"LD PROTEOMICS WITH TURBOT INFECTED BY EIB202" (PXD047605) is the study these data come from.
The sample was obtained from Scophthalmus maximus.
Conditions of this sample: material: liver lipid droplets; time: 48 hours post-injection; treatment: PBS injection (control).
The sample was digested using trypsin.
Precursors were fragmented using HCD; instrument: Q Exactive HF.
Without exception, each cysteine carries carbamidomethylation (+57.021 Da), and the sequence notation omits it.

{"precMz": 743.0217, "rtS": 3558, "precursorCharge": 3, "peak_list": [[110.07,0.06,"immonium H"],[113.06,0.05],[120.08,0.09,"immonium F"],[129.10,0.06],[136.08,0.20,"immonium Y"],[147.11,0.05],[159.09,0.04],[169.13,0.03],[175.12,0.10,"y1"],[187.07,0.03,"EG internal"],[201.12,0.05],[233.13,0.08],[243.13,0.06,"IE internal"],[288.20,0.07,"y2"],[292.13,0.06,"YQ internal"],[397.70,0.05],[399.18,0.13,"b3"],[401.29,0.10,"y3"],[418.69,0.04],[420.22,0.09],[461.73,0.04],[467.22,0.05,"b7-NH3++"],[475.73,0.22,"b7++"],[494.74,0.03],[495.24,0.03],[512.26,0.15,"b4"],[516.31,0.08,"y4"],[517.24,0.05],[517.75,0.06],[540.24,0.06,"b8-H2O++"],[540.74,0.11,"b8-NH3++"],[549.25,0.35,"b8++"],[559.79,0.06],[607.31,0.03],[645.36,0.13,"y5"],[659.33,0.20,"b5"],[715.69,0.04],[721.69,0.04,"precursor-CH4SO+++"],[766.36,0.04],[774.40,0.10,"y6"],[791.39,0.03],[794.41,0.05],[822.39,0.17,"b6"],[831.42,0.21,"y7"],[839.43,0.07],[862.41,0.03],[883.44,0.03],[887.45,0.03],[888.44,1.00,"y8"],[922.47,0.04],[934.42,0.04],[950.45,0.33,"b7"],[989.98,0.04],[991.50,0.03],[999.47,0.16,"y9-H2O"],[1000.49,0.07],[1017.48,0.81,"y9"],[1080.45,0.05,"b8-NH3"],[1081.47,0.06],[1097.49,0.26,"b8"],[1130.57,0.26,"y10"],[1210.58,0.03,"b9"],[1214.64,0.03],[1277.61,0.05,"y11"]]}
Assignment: NFHIFYQM[Oxidation]IEGGEEDLLR [99%]
PTMs: oxidation on M8
Measured neutral mass: 2226.043 Da
Stretches of unproven order: N1-H3